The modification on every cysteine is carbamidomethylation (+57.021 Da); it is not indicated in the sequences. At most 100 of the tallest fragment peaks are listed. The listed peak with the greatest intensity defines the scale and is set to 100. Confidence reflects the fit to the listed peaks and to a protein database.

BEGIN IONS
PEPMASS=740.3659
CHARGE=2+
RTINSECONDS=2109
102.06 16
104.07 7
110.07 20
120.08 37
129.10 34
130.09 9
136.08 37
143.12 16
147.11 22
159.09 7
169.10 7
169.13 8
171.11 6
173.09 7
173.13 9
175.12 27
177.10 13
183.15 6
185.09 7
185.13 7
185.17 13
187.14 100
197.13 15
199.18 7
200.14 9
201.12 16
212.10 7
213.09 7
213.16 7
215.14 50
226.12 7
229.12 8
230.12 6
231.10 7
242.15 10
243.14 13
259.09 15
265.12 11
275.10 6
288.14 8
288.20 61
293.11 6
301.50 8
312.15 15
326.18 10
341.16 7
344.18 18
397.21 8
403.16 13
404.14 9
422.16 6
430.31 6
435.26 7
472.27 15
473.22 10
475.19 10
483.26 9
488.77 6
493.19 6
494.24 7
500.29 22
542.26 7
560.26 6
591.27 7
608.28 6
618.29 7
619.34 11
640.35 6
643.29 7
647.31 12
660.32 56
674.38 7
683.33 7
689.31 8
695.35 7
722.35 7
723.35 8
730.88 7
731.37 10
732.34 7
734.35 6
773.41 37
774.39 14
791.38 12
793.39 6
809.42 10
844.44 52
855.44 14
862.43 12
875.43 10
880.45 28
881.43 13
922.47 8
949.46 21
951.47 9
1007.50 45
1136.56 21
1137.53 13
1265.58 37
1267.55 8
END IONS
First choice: TIEEYAICPDLR
Estimated confidence: very strong, 99%
Mods: only the fixed ones
Monoisotopic mass: 1478.7075 Da
Precursor neutral mass: 1478.717 Da
Annotated peaks:
a_2: 187.14
y_2: 288.20
y_5: 660.32
y_7: 844.44
b_2: 215.14
y_8: 1007.50
y_6: 773.41
y_10: 1265.58
Imm-Y: 136.08
y_1: 175.12
y_4: 500.29
y_9: 1136.56
b_3: 344.18
int(DL-CO): 201.12
Imm-E: 102.06
b_2-H2O: 197.13
int(EE): 259.09
int(EY-CO): 265.12
parent-H2O²⁺: 731.37
b_4: 473.22
b_3-H2O: 326.18
y_4-NH3: 483.26
int(DL): 229.12
b_6-H2O: 689.31
int(AI): 185.13
int(PD-CO): 185.09
y_5-NH3: 643.29
int(PD): 213.09
int(EE-CO): 231.10
int(EEY): 422.16
int(EEYA): 493.19
y_9-NH3²⁺: 560.26
int(EY): 293.11

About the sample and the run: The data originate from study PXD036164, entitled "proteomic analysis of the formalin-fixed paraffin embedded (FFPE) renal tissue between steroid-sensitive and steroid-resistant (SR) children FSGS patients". organism=Homo sapiens. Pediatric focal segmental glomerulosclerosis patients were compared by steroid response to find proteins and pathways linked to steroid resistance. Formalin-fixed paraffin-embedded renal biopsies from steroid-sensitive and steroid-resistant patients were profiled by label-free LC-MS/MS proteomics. The sample: material: kidney biopsy, formalin-fixed paraffin-embedded; clinical group: focal segmental glomerulosclerosis (children). Protein cleavage by trypsin. Acquired on Q Exactive HF with HCD.